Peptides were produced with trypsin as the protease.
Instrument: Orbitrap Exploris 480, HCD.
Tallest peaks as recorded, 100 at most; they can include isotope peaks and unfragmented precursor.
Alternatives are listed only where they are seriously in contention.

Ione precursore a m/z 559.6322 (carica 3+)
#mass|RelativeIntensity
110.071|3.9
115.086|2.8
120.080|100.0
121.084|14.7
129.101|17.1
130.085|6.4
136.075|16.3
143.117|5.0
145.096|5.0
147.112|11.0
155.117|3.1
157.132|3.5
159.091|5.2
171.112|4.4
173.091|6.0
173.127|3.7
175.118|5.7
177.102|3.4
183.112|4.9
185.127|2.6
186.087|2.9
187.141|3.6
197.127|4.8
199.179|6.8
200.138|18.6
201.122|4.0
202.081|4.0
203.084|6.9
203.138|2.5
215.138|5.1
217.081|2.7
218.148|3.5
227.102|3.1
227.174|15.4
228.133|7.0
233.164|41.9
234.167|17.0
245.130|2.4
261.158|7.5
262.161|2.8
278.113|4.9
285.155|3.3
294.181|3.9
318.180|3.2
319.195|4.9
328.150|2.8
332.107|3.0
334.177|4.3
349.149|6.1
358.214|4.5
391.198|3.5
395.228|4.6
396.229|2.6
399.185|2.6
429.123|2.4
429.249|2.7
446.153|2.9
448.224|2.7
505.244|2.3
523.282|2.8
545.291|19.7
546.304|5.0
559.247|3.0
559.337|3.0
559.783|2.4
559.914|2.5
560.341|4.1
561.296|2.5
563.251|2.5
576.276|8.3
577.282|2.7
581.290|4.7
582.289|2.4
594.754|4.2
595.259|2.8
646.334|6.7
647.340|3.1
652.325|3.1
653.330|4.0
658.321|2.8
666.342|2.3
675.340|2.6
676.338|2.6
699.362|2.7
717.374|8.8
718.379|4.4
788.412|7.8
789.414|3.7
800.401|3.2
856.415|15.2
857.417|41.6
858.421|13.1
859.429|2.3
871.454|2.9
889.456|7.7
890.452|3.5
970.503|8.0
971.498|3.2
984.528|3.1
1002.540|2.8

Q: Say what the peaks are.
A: 129.101 y1-H2O+, 130.085 y1-NH3+, 136.075 Imm-Y, 147.112 y1+, 200.138 a2+, 201.122 y2-NH3+, 218.148 y2+, 228.133 b2+, 285.155 int NAV, 319.195 y3+, 328.150 int TPE, 349.149 int YNA, 391.198 b3+, 399.185 int ATPE, 505.244 b4+, 545.291 y5+, 576.276 b5+, 577.282 b5+ isotope, 646.334 y6+, 647.340 y6+ isotope, 658.321 b6-NH3+, 675.340 b6+, 699.362 y7-H2O+, 717.374 y7+, 718.379 y7+ isotope, 788.412 y8+, 789.414 y8+ isotope, 871.454 b8-H2O+, 889.456 y9+, 890.452 y9+ isotope, 984.528 y10-H2O+, 1002.540 y10+

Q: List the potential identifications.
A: NLYNAVLTAATPETAK
Confidence in the match: 99%
Apparently also in the isolation window: FLGFEQTFK [z=2] - 261.158 b2+, 294.181 y2+, 318.180 b3+, 395.228 y3+, 523.282 y4+, 652.325 y5+, 856.415 y7+